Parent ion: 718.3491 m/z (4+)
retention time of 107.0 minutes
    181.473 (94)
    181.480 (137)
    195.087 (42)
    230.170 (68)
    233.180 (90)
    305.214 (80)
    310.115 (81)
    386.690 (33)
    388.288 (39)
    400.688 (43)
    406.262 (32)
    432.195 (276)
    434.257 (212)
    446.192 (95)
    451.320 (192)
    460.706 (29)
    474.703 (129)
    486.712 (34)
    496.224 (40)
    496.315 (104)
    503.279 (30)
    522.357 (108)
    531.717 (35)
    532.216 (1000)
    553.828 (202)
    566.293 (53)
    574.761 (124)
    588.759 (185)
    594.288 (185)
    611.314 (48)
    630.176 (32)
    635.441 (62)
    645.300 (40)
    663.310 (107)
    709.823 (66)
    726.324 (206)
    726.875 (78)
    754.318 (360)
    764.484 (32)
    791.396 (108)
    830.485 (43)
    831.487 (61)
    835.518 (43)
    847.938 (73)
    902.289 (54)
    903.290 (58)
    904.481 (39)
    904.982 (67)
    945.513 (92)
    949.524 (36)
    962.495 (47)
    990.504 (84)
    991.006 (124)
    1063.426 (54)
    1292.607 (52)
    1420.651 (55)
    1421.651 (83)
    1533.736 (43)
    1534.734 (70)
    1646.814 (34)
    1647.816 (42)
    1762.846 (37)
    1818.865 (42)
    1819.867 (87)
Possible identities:
* [+304.2071]-EC[+57.0215]C[+57.0215]HGDLLEC[+57.0215]ADDRAELAK[+304.2071] (prob. 99%)
Mods: a TMTpro tag on the N-terminus, carbamidomethylation on C2, carbamidomethylation on C3, carbamidomethylation on C10 and a TMTpro tag on K19
Chemical formula: C105[13C]14H194N30[15N]4O41S3
Theoretical neutral mass: 2869.3654 Da
Mass error: +0.7 ppm
Explained intensity: 65%
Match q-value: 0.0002
Taxon: Mus musculus
Measured neutral mass: 2869.367 Da
Marked peaks: int(HG) (195.087); tag ion (305.214); int(HGD) (310.115); a1 (406.262); b1 (434.257); b4++ (446.192); y1 (451.320); b5++ (474.703); y6++ (496.315); y2 (522.357); b6++ (532.216); y7++ (553.828); a2 (566.293); b7++ (588.759); b2 (594.288); y3 (635.441); b8++ (645.300); b9++ (709.823); a3 (726.324); y10++ (726.875); b3 (754.318); y4 (764.484); y11++ (791.396); y5 (835.518); y12++ (847.938); y13++ (904.481); y13++ isotope (904.982); y15++ (990.504); y15++ isotope (991.006); b6 (1063.426)

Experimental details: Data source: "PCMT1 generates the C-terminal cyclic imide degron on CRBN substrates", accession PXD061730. The study covers Homo sapiens and Mus musculus. Experimental condition: run type: fraction series; material: hippocampus; tmt channels: wild type and Crbn knockout mice (4 each); fraction: 10. Digest: trypsin. Instrument = Orbitrap Eclipse; fragmentation = HCD.